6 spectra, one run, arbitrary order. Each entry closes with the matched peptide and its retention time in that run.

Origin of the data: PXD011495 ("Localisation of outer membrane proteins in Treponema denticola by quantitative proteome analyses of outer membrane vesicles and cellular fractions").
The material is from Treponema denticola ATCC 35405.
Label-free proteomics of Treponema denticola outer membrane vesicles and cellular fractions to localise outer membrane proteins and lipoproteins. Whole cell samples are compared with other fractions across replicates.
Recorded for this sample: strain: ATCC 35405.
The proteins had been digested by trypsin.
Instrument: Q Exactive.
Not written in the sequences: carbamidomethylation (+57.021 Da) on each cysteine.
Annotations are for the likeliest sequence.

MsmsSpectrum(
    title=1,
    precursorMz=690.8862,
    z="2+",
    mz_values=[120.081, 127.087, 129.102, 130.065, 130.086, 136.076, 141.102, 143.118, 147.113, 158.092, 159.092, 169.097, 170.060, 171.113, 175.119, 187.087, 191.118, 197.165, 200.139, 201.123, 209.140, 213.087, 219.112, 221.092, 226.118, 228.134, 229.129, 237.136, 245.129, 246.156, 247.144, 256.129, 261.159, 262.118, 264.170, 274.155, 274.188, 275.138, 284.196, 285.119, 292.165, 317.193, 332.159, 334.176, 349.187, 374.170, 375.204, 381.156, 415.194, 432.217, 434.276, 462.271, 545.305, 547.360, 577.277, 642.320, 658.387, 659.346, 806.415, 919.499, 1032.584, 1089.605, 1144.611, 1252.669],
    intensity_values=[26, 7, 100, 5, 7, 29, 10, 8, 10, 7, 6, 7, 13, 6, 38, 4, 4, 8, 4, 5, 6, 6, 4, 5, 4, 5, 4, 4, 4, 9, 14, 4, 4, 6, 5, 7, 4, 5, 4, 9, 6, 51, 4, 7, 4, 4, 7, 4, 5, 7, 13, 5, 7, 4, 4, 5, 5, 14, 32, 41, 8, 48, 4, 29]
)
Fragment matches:
immonium F: 120.081
immonium Y: 136.076
internal GI-CO: 143.118
y1-NH3: 158.092
internal GI: 171.113
y1: 175.119
internal NI-CO: 200.139
internal YG: 221.092
internal NI: 228.134
y2-NH3: 229.129
y2: 246.156
internal LF: 261.159
internal FN: 262.118
a2: 264.170
b2-H2O: 274.155
b2-NH3: 275.138
internal GIL: 284.196
b2: 292.165
y3: 317.193
b3-NH3: 332.159
internal YGI: 334.176
b3: 349.187
internal LFN: 375.204
y4-NH3: 415.194
y4: 432.217
a4: 434.276
b4: 462.271
y5: 545.305
y6-NH3: 642.320
y6: 659.346
y7: 806.415
y8: 919.499
y9: 1032.584
y10: 1089.605
y11: 1252.669
Top hit: KYGILFNIDAAR
How sure: almost certain
Could also be: n/a
RT (min): 66.6

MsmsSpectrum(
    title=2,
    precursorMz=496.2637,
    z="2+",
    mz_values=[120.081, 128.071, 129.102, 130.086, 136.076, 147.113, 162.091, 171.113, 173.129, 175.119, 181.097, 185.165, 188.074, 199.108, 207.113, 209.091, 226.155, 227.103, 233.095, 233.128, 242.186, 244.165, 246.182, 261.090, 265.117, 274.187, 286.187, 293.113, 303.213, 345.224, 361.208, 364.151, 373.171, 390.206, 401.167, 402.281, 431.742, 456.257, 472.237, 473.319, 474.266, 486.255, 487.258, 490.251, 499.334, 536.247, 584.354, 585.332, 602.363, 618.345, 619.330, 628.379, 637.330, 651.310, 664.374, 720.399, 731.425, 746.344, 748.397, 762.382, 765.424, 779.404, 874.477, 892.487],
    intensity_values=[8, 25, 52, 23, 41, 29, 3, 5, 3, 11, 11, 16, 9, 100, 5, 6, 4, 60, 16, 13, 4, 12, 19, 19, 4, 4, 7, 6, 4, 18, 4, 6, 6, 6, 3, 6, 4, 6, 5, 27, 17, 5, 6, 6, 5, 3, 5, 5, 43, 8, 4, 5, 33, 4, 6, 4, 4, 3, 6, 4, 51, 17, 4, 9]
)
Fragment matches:
y1-H2O: 129.102
y1-NH3: 130.086
y1: 147.113
a2: 233.095
y2: 246.182
b2: 261.090
y3: 361.208
y4-H2O: 472.237
parent-H2O++: 487.258
y4: 490.251
y5: 618.345
y6: 731.425
b6: 746.344
Top hit: MEIKEDVK
How sure: highly likely
Could also be: n/a
RT (min): 27.9

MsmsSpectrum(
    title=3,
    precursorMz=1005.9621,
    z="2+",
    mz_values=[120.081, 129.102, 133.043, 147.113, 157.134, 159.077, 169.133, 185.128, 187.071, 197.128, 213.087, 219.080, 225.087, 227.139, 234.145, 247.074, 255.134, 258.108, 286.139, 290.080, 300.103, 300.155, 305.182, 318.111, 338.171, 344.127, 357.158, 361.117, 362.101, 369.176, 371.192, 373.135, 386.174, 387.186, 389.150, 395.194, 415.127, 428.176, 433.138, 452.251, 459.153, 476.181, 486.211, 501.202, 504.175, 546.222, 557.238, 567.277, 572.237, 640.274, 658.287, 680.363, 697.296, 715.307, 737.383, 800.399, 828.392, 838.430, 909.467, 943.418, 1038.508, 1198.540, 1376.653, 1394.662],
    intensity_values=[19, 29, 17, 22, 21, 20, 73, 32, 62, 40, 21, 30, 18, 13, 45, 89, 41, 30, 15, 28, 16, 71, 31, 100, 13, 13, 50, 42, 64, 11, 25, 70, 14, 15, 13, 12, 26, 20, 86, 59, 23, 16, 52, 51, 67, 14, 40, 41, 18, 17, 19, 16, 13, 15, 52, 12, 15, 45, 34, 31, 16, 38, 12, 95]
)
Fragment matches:
immonium F: 120.081
y1-H2O: 129.102
immonium C(cam): 133.043
y1: 147.113
internal AL-CO: 157.134
a2: 159.077
internal PV-CO: 169.133
internal AL: 185.128
b2: 187.071
internal PV: 197.128
internal DM-CO: 219.080
y2: 234.145
internal DM: 247.074
internal GLD: 286.139
internal CE: 290.080
b3-H2O: 300.103
internal DAL: 300.155
y3: 305.182
b3: 318.111
internal PVC: 357.158
internal CEA: 361.117
internal DMD: 362.101
internal TGLD: 387.186
internal VCE: 389.150
b4-H2O: 415.127
b4: 433.138
y4: 452.251
a5: 476.181
b5: 504.175
internal PVCEA: 557.238
y5: 567.277
internal PVCEAT: 658.287
y6: 680.363
y7: 737.383
y8: 838.430
y9: 909.467
y10: 1038.508
y11: 1198.540
y13-H2O: 1376.653
y13: 1394.662
Top hit: ADMDALPVCEATGLDFASK
How sure: almost certain
Could also be: n/a
RT (min): 76.5

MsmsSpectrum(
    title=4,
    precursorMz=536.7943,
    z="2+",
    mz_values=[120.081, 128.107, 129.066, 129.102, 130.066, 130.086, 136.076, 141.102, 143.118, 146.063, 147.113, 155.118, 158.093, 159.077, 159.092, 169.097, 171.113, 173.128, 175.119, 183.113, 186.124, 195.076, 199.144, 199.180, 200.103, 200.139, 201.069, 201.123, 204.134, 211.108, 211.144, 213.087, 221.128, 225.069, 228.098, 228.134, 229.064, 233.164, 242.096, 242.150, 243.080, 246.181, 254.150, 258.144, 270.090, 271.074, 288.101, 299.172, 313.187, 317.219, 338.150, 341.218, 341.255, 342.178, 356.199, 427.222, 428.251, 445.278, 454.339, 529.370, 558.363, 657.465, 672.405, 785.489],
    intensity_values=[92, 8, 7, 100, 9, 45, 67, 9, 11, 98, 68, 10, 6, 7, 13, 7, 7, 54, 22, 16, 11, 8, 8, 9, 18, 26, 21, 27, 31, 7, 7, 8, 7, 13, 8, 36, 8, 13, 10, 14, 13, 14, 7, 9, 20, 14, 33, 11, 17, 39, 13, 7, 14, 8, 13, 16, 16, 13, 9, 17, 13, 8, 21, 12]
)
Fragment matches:
y1-H2O: 129.102
y1-NH3: 130.086
a1: 146.063
y1: 147.113
y2: 246.181
b2-H2O: 270.090
b2-NH3: 271.074
b2: 288.101
internal QAV: 299.172
internal IQA: 313.187
y3: 317.219
internal INI: 341.218
internal NIN: 342.178
y4-NH3: 428.251
y4: 445.278
y5: 558.363
y6: 672.405
y7: 785.489
Top hit: (ac)-MNINIQAVK
How sure: almost certain
Could also be: n/a
RT (min): 70.7

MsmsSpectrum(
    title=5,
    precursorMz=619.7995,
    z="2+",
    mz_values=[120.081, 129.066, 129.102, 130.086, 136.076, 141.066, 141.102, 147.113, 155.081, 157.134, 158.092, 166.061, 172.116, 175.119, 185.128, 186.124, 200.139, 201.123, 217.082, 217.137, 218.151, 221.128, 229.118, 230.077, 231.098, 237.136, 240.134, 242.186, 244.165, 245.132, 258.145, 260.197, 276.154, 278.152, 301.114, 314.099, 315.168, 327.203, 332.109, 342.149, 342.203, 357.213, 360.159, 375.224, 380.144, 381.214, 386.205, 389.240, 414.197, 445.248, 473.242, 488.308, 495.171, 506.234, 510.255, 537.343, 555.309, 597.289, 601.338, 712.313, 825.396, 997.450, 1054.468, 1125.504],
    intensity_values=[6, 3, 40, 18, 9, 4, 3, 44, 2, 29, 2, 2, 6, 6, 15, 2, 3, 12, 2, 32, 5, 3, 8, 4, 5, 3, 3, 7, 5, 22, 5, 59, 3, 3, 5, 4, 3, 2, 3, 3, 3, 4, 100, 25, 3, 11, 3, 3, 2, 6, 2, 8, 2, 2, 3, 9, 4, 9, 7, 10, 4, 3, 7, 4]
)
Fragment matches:
y1-H2O: 129.102
y1-NH3: 130.086
immonium Y: 136.076
y1: 147.113
a2: 157.134
b2: 185.128
y2-H2O: 200.139
y2-NH3: 201.123
y2: 218.151
internal GGD: 230.077
internal AGGD: 301.114
internal DSE-H2O: 314.099
internal DSE: 332.109
internal SEY: 380.144
y3: 381.214
a5: 386.205
b5: 414.197
internal DSEY: 495.171
y4: 510.255
y5: 597.289
y6: 712.313
y7: 825.396
y9: 997.450
y10: 1054.468
y11: 1125.504
Top hit: LAGGDIDSEYAK
How sure: almost certain
Could also be: n/a
RT (min): 39.5

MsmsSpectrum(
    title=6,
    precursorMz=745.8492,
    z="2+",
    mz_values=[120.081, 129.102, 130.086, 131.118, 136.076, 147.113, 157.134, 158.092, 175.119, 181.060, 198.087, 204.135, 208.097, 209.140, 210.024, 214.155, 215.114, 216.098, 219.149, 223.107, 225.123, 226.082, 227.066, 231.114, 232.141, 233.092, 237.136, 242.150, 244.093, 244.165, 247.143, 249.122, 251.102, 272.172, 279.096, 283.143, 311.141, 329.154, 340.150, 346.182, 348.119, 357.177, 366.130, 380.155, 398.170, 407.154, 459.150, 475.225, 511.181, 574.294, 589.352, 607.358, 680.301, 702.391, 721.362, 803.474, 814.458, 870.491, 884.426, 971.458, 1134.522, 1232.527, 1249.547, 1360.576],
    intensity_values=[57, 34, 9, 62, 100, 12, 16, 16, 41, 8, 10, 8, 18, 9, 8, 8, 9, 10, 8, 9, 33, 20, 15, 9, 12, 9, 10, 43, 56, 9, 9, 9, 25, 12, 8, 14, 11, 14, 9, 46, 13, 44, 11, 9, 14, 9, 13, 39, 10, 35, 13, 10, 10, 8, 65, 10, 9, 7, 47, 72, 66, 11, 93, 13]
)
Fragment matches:
immonium F: 120.081
immonium Y: 136.076
y1-NH3: 158.092
y1: 175.119
a2: 214.155
y2-NH3: 215.114
internal QD-CO: 216.098
internal FV-CO: 219.149
internal YS-CO: 223.107
b2-NH3: 225.123
y2: 232.141
internal YS-H2O: 233.092
b2: 242.150
internal QD: 244.093
internal FV: 247.143
internal YS: 251.102
internal DY: 279.096
internal YF-CO: 283.143
internal YF: 311.141
y3-NH3: 329.154
b3-NH3: 340.150
y3: 346.182
internal DYS-H2O: 348.119
b3: 357.177
internal DYS: 366.130
internal SYF: 398.170
internal QDY: 407.154
y4: 475.225
y5: 574.294
y11-H2O++: 680.301
y6: 721.362
y7: 884.426
y8: 971.458
y9: 1134.522
y10-NH3: 1232.527
y10: 1249.547
y11-NH3: 1360.576
Top hit: IQDYSYFVENGR
How sure: almost certain
Could also be: n/a
RT (min): 58.2